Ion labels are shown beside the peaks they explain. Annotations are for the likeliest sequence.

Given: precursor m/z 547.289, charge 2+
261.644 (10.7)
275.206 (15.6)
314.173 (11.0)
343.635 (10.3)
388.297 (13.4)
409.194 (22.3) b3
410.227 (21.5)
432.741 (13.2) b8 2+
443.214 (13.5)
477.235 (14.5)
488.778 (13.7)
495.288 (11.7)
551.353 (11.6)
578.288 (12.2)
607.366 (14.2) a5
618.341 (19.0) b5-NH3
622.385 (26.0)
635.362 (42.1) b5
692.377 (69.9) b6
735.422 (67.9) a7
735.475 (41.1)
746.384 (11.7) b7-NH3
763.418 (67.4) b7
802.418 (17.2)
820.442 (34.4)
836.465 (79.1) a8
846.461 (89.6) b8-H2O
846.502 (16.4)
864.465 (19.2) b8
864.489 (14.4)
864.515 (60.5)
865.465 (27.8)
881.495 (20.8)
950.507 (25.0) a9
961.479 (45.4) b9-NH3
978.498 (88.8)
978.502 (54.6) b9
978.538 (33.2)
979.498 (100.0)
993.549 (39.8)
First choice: HRDLLGATNP
Conf.: near certain, 99%
Mods: none
Chemical formula: C46H76N16O15
Calculated mass: 1092.5676 Da
Backbone bonds with an ion: 6 of 9
Protein match: Nucleoside diphosphate kinase (ndk, P0A764)
Residues: 86-95
Protein's organism: Escherichia coli
Stretches of unproven order: H1-D3

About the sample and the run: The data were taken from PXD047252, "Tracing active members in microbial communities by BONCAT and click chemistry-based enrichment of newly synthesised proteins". Species in the dataset: Saccharomyces cerevisiae and Escherichia coli str. K-12 substr. W3110. The study develops a workflow to enrich newly synthesised proteins labelled by BONCAT (azidohomoalanine) using click chemistry and streptavidin affinity capture for metaproteomics. It was tested on a mixture of AHA-labelled E. coli shifted from glucose to lactose and unlabelled yeast. It was then applied to a laboratory biogas reactor community shifted from glucose to ethanol. Conditions of this sample: extract: newly synthesised protein eluate (amino acid-blocked streptavidin beads). Digestion was done with trypsin. Spectrometer: Bruker Daltonics timsTOF series.